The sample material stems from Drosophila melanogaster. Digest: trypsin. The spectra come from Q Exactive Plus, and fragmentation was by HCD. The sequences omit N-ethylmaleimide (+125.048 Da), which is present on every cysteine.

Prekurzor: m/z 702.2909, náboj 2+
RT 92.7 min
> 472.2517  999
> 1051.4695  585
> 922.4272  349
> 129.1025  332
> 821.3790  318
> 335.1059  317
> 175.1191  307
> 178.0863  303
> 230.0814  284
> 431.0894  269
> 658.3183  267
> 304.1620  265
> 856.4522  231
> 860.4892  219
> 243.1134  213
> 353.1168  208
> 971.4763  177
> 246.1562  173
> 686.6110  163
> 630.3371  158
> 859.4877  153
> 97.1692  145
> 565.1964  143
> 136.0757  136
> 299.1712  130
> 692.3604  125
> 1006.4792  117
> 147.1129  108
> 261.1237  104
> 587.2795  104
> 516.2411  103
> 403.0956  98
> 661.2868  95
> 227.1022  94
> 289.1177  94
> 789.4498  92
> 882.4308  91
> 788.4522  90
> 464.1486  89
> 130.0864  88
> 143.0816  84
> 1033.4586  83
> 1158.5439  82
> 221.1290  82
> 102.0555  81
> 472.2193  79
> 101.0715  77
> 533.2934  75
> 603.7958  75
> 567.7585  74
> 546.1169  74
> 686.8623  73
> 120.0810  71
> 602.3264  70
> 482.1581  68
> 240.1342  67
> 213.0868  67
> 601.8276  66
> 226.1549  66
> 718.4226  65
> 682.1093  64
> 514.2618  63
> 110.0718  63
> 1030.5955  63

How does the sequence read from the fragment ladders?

A neutral mass of 1402.567 Da follows from the precursor at m/z 702.2909 with charge 2+.

The y series goes from the C-terminus, and its starting value is water plus a proton (19.018):
y1 175.1191: +156.1013 = R
y2 246.1562: +71.0371 = A
y4 472.2517: +226.0955 = tentatively E + P, order unknown
y5 587.2795: +115.0278 = D
y6 658.3183: +71.0388 = A
y7 821.3790: +163.0607 = Y
y8 922.4272: +101.0482 = T
y9 1051.4695: +129.0423 = E
Taking the last y ion from MH+ leaves 352.11 = a gap (residues unknown)

b-ion ladder, read starting at the N-terminus, from a single proton (1.007):
b(n) 353.1168: +352.1095 = a gap (residues unknown)
b(n) 482.1581: +129.0413 = E

Combined: {352.1095}ETYAD{226.0955}AR. These steps give only the mass of each gap.

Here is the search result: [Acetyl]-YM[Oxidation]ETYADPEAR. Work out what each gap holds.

352.1095 Da is [Acetyl]-YM[Oxidation], whose residues add up to 352.109.
226.0955 Da is PE, whose residues add up to 226.095.
Total: 1402.571 Da calculated, 1402.567 Da from the precursor.

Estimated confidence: 85%
Peak annotations:
  102.0555 imm(E)
  136.0757 imm(Y)
  175.1191 y1
  178.0863 a1
  213.0868 internal DP
  227.1022 internal PE
  246.1562 y2
  289.1177 b2-CH4SO
  335.1059 b2-H2O
  353.1168 b2
  464.1486 b3-H2O
  472.2517 y4
  482.1581 b3
  565.1964 b4-H2O
  587.2795 y5
  658.3183 y6
  821.3790 y7
  922.4272 y8
  1033.4586 y9-H2O
  1051.4695 y9